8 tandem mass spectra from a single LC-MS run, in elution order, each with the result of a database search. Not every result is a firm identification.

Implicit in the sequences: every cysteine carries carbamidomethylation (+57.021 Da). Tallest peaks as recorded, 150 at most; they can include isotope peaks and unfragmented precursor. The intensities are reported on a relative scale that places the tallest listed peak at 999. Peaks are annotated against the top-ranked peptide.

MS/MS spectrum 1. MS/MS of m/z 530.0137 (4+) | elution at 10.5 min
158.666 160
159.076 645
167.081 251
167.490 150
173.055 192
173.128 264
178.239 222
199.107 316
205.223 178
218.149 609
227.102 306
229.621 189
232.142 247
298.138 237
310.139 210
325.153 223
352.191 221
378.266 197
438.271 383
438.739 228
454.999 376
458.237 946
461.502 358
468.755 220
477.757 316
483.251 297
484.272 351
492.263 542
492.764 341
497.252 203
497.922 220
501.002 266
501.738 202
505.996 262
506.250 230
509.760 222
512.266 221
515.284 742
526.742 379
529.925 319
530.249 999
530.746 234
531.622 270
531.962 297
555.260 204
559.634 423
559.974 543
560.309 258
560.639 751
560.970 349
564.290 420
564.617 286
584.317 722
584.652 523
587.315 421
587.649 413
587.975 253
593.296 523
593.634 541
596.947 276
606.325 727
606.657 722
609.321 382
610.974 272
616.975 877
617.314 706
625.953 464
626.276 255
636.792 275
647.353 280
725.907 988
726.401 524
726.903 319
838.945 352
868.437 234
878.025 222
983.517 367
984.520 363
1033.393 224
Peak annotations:
218.149: y2+
515.284: y5+
983.517: y9+
492.263: y9++
725.907: y13++
484.272: y13+++
838.945: y15++
559.634: y15+++
159.076: b2+
868.437: y8-H2O+
483.251: y9-H2O++
298.138: int. PAE
492.764: y9++ isotope
984.520: y9+ isotope
Best hit: SATT[Phospho]PEPNKKPENKPAEAK (80%); alternatively SAT[Phospho]TPEPNKKPENKPAEAK (10%)
The site of the modification is ambiguous.

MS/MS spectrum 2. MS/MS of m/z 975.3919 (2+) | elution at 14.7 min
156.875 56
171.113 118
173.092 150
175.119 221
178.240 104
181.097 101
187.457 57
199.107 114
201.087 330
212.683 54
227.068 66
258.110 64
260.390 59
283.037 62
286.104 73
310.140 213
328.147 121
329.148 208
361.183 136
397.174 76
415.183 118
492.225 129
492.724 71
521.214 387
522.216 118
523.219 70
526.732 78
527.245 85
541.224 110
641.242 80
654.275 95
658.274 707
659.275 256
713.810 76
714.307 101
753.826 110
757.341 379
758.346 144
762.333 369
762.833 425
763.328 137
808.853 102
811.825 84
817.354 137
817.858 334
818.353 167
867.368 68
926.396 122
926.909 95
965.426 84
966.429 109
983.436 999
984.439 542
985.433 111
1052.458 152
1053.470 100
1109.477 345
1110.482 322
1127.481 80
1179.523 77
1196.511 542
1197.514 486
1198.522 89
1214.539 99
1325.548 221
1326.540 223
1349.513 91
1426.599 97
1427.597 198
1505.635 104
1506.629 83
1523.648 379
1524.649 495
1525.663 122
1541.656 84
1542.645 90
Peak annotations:
175.119: y1+
361.183: y3+
521.214: y4+
658.274: y5+
757.341: y6+
983.436: y8+
492.225: y8++
201.087: b2+
329.148: b3+
527.245: b5+
641.242: y5-NH3+
965.426: y8-H2O+
1052.458: y9-H3PO4+
526.732: y9-H3PO4++
1109.477: y10-H3PO4+
1196.511: y11-H3PO4+
1325.548: y12-H3PO4+
1426.599: y13-H3PO4+
713.810: y13-H3PO4++
1523.648: y14-H3PO4+
762.333: y14-H3PO4++
173.092: a2+
926.396: prec-H3PO4++
171.113: int. PT-CO
181.097: int. PT-H2O
199.107: int. PT
258.110: int. EQ
415.183: int. PTES
492.724: y8++ isotope
522.216: y4+ isotope
523.219: y4+ 2nd isotope
659.275: y5+ isotope
714.307: y13-H3PO4++ isotope
758.346: y6+ isotope
762.833: y14-H3PO4++ isotope
984.439: y8+ isotope
1053.470: y9-H3PO4+ isotope
1110.482: y10-H3PO4+ isotope
1197.514: y11-H3PO4+ isotope
1198.522: y11-H3PO4+ 2nd isotope
1524.649: y14-H3PO4+ isotope
1525.663: y14-H3PO4+ 2nd isotope
Best hit: AEQPTESGS[Phospho]PEVHCGER (99%)
Residues whose order the peaks leave open: A1-E2, P4-T5, E6-S9, P10-E11, G15-E16

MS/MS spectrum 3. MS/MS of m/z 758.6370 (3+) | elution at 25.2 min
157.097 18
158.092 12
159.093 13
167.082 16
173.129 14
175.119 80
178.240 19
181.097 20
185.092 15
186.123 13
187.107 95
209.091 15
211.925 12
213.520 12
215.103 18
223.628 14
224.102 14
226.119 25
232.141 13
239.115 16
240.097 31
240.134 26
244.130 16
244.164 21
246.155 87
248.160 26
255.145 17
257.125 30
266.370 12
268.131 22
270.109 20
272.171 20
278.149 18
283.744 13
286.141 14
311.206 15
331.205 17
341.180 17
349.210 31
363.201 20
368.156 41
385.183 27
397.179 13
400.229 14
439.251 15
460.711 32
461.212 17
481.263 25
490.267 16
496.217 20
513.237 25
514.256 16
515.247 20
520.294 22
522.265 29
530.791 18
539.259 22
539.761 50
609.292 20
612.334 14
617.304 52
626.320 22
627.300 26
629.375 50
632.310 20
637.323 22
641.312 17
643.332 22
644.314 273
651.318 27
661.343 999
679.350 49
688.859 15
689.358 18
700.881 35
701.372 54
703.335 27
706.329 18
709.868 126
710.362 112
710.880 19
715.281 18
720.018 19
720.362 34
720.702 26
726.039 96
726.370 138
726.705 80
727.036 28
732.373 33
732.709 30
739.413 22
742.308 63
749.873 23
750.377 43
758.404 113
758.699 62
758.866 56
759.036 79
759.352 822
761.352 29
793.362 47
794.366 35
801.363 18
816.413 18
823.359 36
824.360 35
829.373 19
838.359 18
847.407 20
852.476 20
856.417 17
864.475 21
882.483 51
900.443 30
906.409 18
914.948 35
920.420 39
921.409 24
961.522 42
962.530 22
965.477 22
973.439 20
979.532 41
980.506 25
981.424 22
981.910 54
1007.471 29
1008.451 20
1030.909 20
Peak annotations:
175.119: y1+
272.171: y2+
522.265: y4+
651.318: y5+
823.359: y7+
920.420: y8+
460.711: y8++
215.103: b2+
158.092: y1-NH3+
255.145: y2-NH3+
981.424: y18-H3PO4++
187.107: a2+
244.130: a3+
461.212: y8++ isotope
824.360: y7+ isotope
Best hit: DVGTEPRSDDDS[Phospho]PGDESYPR (65%); alternatively DVGTEPRS[Phospho]DDDSPGDESYPR (10%); alternatively DVGT[Phospho]EPRSDDDSPGDESYPR (10%)
The site of the modification is ambiguous.

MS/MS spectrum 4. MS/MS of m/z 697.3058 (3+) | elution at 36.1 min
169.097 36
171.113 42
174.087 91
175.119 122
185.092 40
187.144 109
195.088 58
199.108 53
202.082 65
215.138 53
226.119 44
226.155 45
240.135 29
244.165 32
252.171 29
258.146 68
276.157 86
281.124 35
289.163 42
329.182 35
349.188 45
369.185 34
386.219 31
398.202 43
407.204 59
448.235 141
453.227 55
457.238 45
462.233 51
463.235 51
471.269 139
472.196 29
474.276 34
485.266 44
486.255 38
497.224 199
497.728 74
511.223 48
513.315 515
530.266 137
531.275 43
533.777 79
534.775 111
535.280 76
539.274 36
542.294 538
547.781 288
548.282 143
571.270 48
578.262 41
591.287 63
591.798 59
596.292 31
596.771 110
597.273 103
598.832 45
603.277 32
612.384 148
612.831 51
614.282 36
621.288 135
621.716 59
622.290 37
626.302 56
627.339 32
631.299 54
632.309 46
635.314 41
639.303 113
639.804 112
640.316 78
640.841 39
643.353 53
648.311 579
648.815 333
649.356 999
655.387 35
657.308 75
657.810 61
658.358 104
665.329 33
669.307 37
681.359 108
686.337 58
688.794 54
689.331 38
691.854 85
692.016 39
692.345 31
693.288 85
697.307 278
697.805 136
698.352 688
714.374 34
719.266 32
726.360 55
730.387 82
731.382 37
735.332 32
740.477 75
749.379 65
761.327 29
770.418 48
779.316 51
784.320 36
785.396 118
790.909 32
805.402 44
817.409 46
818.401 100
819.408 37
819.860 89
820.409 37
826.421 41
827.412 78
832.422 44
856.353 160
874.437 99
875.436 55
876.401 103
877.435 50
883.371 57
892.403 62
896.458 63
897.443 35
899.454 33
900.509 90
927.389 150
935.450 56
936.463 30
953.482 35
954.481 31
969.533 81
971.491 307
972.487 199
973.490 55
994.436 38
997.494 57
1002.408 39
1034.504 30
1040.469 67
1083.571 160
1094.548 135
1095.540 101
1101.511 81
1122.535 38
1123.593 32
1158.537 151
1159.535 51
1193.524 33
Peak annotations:
175.119: y1+
289.163: y2+
386.219: y3+
530.266: y5+
643.353: y6+
730.387: y7+
817.409: y8+
874.437: y9+
971.491: y10+
486.255: y10++
534.775: y11++
369.185: y3-NH3+
953.482: y10-H2O+
511.223: b9-H3PO4++
697.307: prec+++
531.275: y5+ isotope
535.280: y11++ isotope
875.436: y9+ isotope
954.481: y10-H2O+ isotope
972.487: y10+ isotope
973.490: y10+ 2nd isotope
Best hit: RTSETS[Phospho]IS[Phospho]PPGSSIGSPNR (30%); alternatively RTSET[Phospho]SIS[Phospho]PPGSSIGSPNR (25%); alternatively RTS[Phospho]ETSIS[Phospho]PPGSSIGSPNR (15%); alternatively RT[Phospho]SETSIS[Phospho]PPGSSIGSPNR (5%); alternatively another sequence or form (25%)
The site of the modification is ambiguous.

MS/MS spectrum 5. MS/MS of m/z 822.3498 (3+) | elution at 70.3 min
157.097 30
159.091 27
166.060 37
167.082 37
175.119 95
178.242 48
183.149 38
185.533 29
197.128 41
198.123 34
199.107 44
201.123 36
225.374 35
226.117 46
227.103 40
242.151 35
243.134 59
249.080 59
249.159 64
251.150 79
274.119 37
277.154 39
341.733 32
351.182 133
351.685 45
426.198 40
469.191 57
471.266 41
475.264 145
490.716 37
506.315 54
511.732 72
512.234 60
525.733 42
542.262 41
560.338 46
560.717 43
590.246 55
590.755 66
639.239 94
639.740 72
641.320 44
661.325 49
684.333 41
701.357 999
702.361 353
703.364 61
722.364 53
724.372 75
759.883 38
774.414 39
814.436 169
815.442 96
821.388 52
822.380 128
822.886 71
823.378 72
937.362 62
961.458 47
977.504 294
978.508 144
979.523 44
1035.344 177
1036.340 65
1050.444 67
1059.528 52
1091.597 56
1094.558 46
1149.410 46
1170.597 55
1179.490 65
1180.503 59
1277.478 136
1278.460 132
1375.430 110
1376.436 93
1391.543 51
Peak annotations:
175.119: y1+
475.264: y4+
701.357: y6+
351.182: y6++
814.436: y7+
977.504: y8+
684.333: y6-NH3+
1035.344: b10-H3PO4+
1277.478: b12-H3PO4+
639.239: b12-H3PO4++
199.107: int. PE-CO
227.103: int. PE
243.134: int. IE
249.159: int. IY-CO
277.154: int. IY
426.198: int. PEAQ
351.685: y6++ isotope
639.740: b12-H3PO4++ isotope
702.361: y6+ isotope
703.364: y6+ 2nd isotope
815.442: y7+ isotope
978.508: y8+ isotope
1036.340: b10-H3PO4+ isotope
Best hit: HS[Phospho]SATESADS[Phospho]IEIYIPEAQTR (20%); alternatively HSS[Phospho]ATESADS[Phospho]IEIYIPEAQTR (15%); alternatively HSSATES[Phospho]ADS[Phospho]IEIYIPEAQTR (10%); alternatively HSSAT[Phospho]ESADS[Phospho]IEIYIPEAQTR (10%); alternatively another sequence or form (45%)
The site of the modification is ambiguous.

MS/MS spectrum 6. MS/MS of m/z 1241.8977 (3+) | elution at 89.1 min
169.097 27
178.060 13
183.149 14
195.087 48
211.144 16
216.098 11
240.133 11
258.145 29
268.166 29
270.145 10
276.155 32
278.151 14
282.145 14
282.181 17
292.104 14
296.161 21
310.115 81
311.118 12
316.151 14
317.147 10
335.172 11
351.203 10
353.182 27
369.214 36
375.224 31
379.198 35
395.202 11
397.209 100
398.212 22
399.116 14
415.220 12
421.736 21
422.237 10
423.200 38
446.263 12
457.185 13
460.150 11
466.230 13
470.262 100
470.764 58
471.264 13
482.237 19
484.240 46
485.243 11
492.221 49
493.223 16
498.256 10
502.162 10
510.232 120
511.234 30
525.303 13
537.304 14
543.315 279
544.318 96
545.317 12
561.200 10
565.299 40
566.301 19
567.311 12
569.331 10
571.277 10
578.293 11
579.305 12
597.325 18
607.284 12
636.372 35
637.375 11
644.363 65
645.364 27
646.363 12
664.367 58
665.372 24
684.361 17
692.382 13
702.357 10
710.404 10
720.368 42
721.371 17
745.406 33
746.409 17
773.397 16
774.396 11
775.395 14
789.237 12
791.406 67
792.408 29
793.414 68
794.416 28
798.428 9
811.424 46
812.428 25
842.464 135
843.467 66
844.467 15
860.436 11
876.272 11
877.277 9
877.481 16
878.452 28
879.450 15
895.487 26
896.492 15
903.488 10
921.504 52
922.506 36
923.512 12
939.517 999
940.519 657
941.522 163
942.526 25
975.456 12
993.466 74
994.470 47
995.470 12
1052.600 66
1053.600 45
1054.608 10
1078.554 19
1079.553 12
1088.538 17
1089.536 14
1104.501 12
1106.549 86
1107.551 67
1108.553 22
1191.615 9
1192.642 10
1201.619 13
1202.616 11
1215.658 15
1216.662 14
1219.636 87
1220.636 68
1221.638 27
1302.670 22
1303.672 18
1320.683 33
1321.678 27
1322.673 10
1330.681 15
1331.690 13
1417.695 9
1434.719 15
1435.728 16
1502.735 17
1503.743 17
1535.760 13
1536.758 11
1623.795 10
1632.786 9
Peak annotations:
276.155: y2+
375.224: y3+
446.263: y4+
543.315: y5+
644.363: y6+
745.406: y7+
842.464: y8+
421.736: y8++
939.517: y9+
470.262: y9++
1052.600: y10+
1215.658: y11+
1330.681: y12+
1502.735: y14+
195.087: b2+
310.115: b3+
423.200: b4+
510.232: b5+
607.284: b6+
720.368: b7+
791.406: b8+
993.466: b10+
1106.549: b11+
1219.636: b12+
1320.683: b13+
1434.719: b14+
1535.760: b15+
258.145: y2-H2O+
525.303: y5-H2O+
921.504: y9-H2O+
292.104: b3-H2O+
492.221: b5-H2O+
702.357: b7-H2O+
773.397: b8-H2O+
975.456: b10-H2O+
1088.538: b11-H2O+
1201.619: b12-H2O+
1302.670: b13-H2O+
1417.695: b14-NH3+
395.202: a4+
482.237: a5+
1078.554: a11+
169.097: int. PA
183.149: int. PL-CO
211.144: int. PL
216.098: int. TN
268.166: int. PAV
270.145: int. TPA
278.151: int. PPT-H2O
282.181: int. PLA
296.161: int. PPT
316.151: int. DLS
317.147: int. TNT
369.214: int. SPLA
397.209: int. PPTT
471.264: int. YLPP
484.240: int. PLASD
565.299: int. PPTTPA
567.311: int. PTTPAV
597.325: int. PLASDI
311.118: b3+ isotope
398.212: int. PPTT isotope
422.237: y8++ isotope
470.764: y9++ isotope
485.243: int. PLASD isotope
493.223: b5-H2O+ isotope
511.234: b5+ isotope
544.318: y5+ isotope
545.317: y5+ 2nd isotope
566.301: int. PPTTPA isotope
645.364: y6+ isotope
646.363: y6+ 2nd isotope
721.371: b7+ isotope
746.409: y7+ isotope
774.396: b8-H2O+ isotope
792.408: b8+ isotope
843.467: y8+ isotope
844.467: y8+ 2nd isotope
922.506: y9-H2O+ isotope
923.512: y9-H2O+ 2nd isotope
940.519: y9+ isotope
941.522: y9+ 2nd isotope
942.526: y9+ 3rd isotope
994.470: b10+ isotope
995.470: b10+ 2nd isotope
1053.600: y10+ isotope
1054.608: y10+ 2nd isotope
1079.553: a11+ isotope
1089.536: b11-H2O+ isotope
1107.551: b11+ isotope
1108.553: b11+ 2nd isotope
1202.616: b12-H2O+ isotope
1216.662: y11+ isotope
1220.636: b12+ isotope
1221.638: b12+ 2nd isotope
1303.672: b13-H2O+ isotope
1321.678: b13+ isotope
1322.673: b13+ 2nd isotope
1331.690: y12+ isotope
1435.728: b14+ isotope
1503.743: y14+ isotope
1536.758: b15+ isotope
Best hit: GHDLSPLASDILTNTSGS[Phospho]MDEGDDYLPPTTPAVEK (45%); alternatively GHDLSPLASDILTNTS[Phospho]GSMDEGDDYLPPTTPAVEK (45%); alternatively GHDLSPLASDILTNT[Phospho]SGSMDEGDDYLPPTTPAVEK (5%)
The site of the modification is ambiguous.

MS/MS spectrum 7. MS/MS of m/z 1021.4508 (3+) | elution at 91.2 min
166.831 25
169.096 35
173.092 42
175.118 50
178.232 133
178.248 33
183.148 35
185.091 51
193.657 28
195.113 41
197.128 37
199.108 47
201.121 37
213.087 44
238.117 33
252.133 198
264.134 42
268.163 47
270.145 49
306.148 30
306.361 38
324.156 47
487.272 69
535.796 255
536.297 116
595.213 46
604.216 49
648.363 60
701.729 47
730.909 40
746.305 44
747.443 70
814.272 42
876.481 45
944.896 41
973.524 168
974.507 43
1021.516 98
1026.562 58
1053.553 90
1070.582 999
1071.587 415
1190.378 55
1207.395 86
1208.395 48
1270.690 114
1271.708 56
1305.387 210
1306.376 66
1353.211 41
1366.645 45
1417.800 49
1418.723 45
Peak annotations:
175.118: y1+
648.363: y6+
747.443: y7+
876.481: y8+
973.524: y9+
487.272: y9++
1070.582: y10+
535.796: y10++
1270.690: y12+
1190.378: b10+
1305.387: b11+
1053.553: y10-NH3+
746.305: b7-H3PO4+
1207.395: b11-H3PO4+
169.096: int. PA
173.092: int. AT
185.091: int. PS
195.113: int. PP
201.121: int. SL
213.087: int. DP
252.133: int. PAT-H2O
270.145: int. PAT
324.156: int. PPE
536.297: y10++ isotope
1071.587: y10+ isotope
1208.395: b11-H3PO4+ isotope
Best hit: FGQS[Phospho]PSCACDDPATAFSLPPEVATSTLR (80%); alternatively FGQSPS[Phospho]CACDDPATAFSLPPEVATSTLR (10%)
The site of the modification is ambiguous.

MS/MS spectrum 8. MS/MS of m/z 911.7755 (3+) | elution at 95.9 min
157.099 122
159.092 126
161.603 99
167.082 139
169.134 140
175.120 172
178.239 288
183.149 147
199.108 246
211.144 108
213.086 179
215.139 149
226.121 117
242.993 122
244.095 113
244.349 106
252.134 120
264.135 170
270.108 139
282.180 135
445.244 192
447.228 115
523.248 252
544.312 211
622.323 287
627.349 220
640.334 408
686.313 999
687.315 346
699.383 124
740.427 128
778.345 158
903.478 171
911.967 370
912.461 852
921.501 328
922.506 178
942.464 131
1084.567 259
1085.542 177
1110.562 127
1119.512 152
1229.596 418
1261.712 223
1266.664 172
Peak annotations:
686.313: y7+
270.108: b3+
640.334: b7+
921.501: b10+
1084.567: b11+
244.095: y2-NH3+
523.248: b6-H2O+
622.323: b7-H2O+
903.478: b10-H2O+
1266.664: b13-H2O+
252.134: int. PPG
282.180: int. PLA
445.244: int. PLAY
544.312: int. PLAYV
687.315: y7+ isotope
922.506: b10+ isotope
Best hit: GPDTGLVPLAYVTLTPTPSS[Phospho]PPGSSQN (20%); alternatively GPDTGLVPLAYVTLTPT[Phospho]PSSPPGSSQN (20%); alternatively GPDTGLVPLAYVTLT[Phospho]PTPSSPPGSSQN (10%); alternatively GPDTGLVPLAYVTLTPTPS[Phospho]SPPGSSQN (5%); alternatively another sequence or form (45%)
The site of the modification is ambiguous.

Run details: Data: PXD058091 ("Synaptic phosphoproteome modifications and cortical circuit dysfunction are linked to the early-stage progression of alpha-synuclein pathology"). Species of origin: Mus musculus. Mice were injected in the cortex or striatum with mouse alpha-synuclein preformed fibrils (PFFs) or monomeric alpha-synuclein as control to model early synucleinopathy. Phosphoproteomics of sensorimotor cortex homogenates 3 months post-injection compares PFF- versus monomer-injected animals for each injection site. Experimental condition: strain: C57; material: sensorimotor cortex homogenate; treatment: monomeric alpha-synuclein (control); time: 3 months post-injection; extract: phosphopeptide enrichment (PolyMAC). Cleaved with trypsin. These are HCD spectra acquired on Orbitrap Fusion Lumos.